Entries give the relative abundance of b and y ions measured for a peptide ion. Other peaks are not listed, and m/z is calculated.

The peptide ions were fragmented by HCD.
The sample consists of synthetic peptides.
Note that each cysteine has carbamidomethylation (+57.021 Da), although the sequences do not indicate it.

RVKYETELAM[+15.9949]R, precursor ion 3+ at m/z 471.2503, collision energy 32
(175.119,32%) y1
(192.640,1%) b3^2
(197.099,3%) y3^2
(253.641,9%) y4^2
(256.177,37%) b2
(274.171,23%) b4^2
(322.154,18%) y2
(338.692,34%) b5^2
(368.687,3%) y6^2
(384.272,59%) b3
(389.216,26%) b6^2
(393.191,93%) y3
(453.738,31%) b7^2
(506.276,100%) y4
(510.280,10%) b8^2
(545.798,4%) b9^2
(547.335,24%) b4
(619.316,1%) b10^2
(635.318,48%) y5
(676.378,46%) b5
(736.366,38%) y6
(777.425,7%) b6
(865.408,8%) y7
(906.468,18%) b7
(1019.552,1%) b8
(1028.472,1%) y8
(1090.589,1%) b9

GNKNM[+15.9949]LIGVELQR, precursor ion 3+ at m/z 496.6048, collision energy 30
(172.072,1%) b2
(175.119,6%) y1
(281.126,5%) b5^2
(300.167,1%) b3
(303.178,5%) y2
(322.690,1%) y5^2
(337.668,5%) b6^2
(407.743,1%) y7^2
(414.210,2%) b4
(416.262,13%) y3
(545.304,28%) y4
(561.245,11%) b5
(644.373,9%) y5
(658.871,2%) y11^2
(674.329,20%) b6
(701.394,100%) y6
(787.413,2%) b7
(814.478,15%) y7
(844.435,3%) b8
(927.562,1%) y8

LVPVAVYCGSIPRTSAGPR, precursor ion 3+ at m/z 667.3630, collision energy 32
(175.119,4%) y1
(213.160,100%) b2
(244.135,1%) y5^2
(272.172,2%) y2
(310.213,1%) b3
(329.193,1%) y3
(400.230,1%) y4
(409.281,1%) b4
(421.236,2%) y8^2
(477.778,1%) y9^2
(480.318,1%) b5
(487.262,1%) y5
(521.294,1%) y10^2
(549.804,8%) y11^2
(588.310,1%) y6
(629.820,15%) y12^2
(711.351,27%) y13^2
(760.886,1%) y14^2
(796.404,30%) y15^2
(841.464,1%) y8
(845.938,46%) y16^2
(894.465,19%) y17^2

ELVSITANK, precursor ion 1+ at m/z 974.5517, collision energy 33
(147.113,6%) y1
(243.134,57%) b2
(261.156,36%) y2
(332.193,37%) y3
(342.202,32%) b3
(429.234,36%) b4
(433.241,100%) y4
(542.318,6%) b5
(546.325,24%) y5
(633.357,48%) y6
(643.366,10%) b6
(714.403,5%) b7
(732.425,15%) y7
(845.509,3%) y8

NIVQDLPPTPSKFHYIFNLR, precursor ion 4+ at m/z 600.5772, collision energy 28
(175.119,4%) y1
(228.134,42%) b2
(288.203,1%) y2
(327.203,11%) b3
(402.246,1%) y3
(455.261,1%) b4
(474.594,4%) y11^3
(481.764,1%) y7^2
(540.628,3%) y13^3
(549.314,6%) y4
(555.298,3%) y8^2
(570.288,14%) b5
(572.979,60%) y14^3
(610.674,2%) y15^3
(662.398,7%) y5
(662.862,1%) y10^2
(683.372,9%) b6
(691.702,3%) y17^3
(711.388,36%) y11^2
(719.390,5%) b13^2
(724.725,7%) y18^3
(761.912,7%) y12^2
(762.420,8%) y19^3
(780.425,3%) b7
(810.438,36%) y13^2
(825.462,8%) y6
(858.965,100%) y14^2
(915.507,7%) y15^2
(962.521,4%) y7
(973.020,12%) y16^2
(1109.589,3%) y8
(1421.769,1%) y11

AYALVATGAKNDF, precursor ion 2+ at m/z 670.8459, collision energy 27
(166.086,9%) y1
(235.108,45%) b2
(281.113,6%) y2
(306.145,100%) b3
(376.682,1%) y7^2
(395.156,2%) y3
(412.201,1%) y8^2
(419.229,40%) b4
(461.735,1%) y9^2
(518.297,17%) b5
(523.251,13%) y4
(553.796,1%) y11^2
(589.334,6%) b6
(594.288,6%) y5
(651.310,24%) y6
(690.382,2%) b7
(747.404,1%) b8
(752.357,28%) y7
(818.441,1%) b9
(823.394,53%) y8
(922.463,28%) y9
(946.536,1%) b10
(1035.547,9%) y10
(1060.579,2%) b11
(1106.584,9%) y11
(1175.605,5%) b12
(1269.647,1%) y12

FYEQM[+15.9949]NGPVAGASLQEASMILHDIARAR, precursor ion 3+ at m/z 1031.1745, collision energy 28
(175.119,53%) y1
(311.139,24%) b2
(440.182,12%) b3
(476.278,16%) y8^2
(586.378,22%) y5
(677.375,10%) y12^2
(905.983,21%) y16^2
(941.502,19%) y17^2
(970.013,100%) y18^2
(1005.531,89%) y19^2
(1103.592,99%) y21^2
(1132.102,94%) y22^2
(1189.124,71%) y23^2
(1262.642,32%) y24^2
(1326.671,12%) y25^2
(1391.192,11%) y26^2

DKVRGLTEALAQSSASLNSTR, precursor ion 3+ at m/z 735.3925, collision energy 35
(175.119,100%) y1
(244.129,5%) b2
(276.167,5%) y2
(363.199,5%) y3
(385.730,5%) b7^2
(450.251,9%) b8^2
(477.242,14%) y4
(485.769,40%) b9^2
(542.311,19%) b10^2
(577.830,7%) b11^2
(590.326,14%) y5
(641.859,9%) b12^2
(677.358,35%) y6
(685.375,9%) b13^2
(748.395,30%) y7
(835.427,37%) y8
(899.495,14%) b8
(922.459,57%) y9
(970.532,33%) b9
(1050.517,27%) y10
(1083.616,13%) b10
(1121.555,15%) y11
(1154.653,17%) b11

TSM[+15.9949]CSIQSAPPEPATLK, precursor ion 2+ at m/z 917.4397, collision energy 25
(147.113,2%) y1
(189.087,1%) b2
(260.197,2%) y2
(336.122,1%) b3
(361.245,3%) y3
(432.282,1%) y4
(496.153,3%) b4
(529.334,17%) y5
(583.185,3%) b5
(658.377,1%) y6
(696.269,6%) b6
(749.882,1%) y14^2
(755.430,4%) y7
(823.400,3%) y15^2
(824.328,5%) b7
(852.483,100%) y8
(866.916,1%) y16^2
(911.360,4%) b8
(923.520,14%) y9
(982.397,17%) b9
(1010.552,19%) y10
(1079.450,1%) b10
(1138.610,16%) y11
(1176.502,1%) b11
(1251.694,5%) y12
(1305.545,2%) b12
(1338.726,3%) y13
(1473.635,1%) b14
(1498.757,3%) y14
(1574.682,1%) b15
(1687.767,1%) b16

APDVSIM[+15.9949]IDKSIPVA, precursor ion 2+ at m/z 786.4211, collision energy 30
(169.097,5%) b2
(189.123,6%) y2
(284.124,21%) b3
(286.176,100%) y3
(383.193,12%) b4
(399.260,3%) y4
(470.225,5%) b5
(583.309,4%) b6
(587.295,5%) b11^2
(614.387,2%) y6
(643.837,1%) b12^2
(692.363,1%) b13^2
(729.414,2%) y7
(730.344,5%) b7
(741.897,1%) b14^2
(750.903,1%) y14^2
(842.498,2%) y8
(843.428,4%) b8
(958.455,6%) b9
(989.534,5%) y9
(1086.550,4%) b10
(1102.618,2%) y10
(1173.582,10%) b11
(1189.650,6%) y11
(1286.666,21%) b12
(1403.745,1%) y13

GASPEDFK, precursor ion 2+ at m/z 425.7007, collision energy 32
(129.066,53%) b2
(147.113,25%) y1
(216.098,17%) b3
(294.181,100%) y2
(313.151,1%) b4
(318.155,85%) y5^2
(361.671,10%) y6^2
(397.190,1%) y7^2
(409.208,26%) y3
(538.251,23%) y4
(635.304,59%) y5
(722.336,22%) y6
(793.373,1%) y7

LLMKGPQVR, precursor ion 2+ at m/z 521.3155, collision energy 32
(175.119,13%) y1
(227.175,49%) b2
(274.187,3%) y2
(342.711,28%) y6^2
(358.216,4%) b3
(408.231,41%) y7^2
(464.773,27%) y8^2
(499.299,17%) y4
(556.320,100%) y5
(684.415,51%) y6
(815.456,71%) y7
(928.540,5%) y8

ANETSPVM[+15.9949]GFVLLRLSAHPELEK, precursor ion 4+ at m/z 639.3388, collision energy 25
(147.113,4%) y1
(186.087,28%) b2
(308.171,2%) y5^2
(315.130,16%) b3
(416.178,6%) b4
(503.210,2%) b5
(590.328,2%) y10^2
(615.335,3%) y5
(619.341,7%) y16^3
(652.364,2%) y17^3
(684.715,100%) y18^3
(703.412,2%) y12^2
(713.726,76%) y19^3
(747.408,34%) y20^3
(752.394,2%) y6
(752.946,4%) y13^2
(790.423,18%) y21^3
(803.414,2%) b22^3
(854.991,8%) y15^2
(928.509,10%) y16^2
(1023.547,8%) y9
(1026.569,5%) y18^2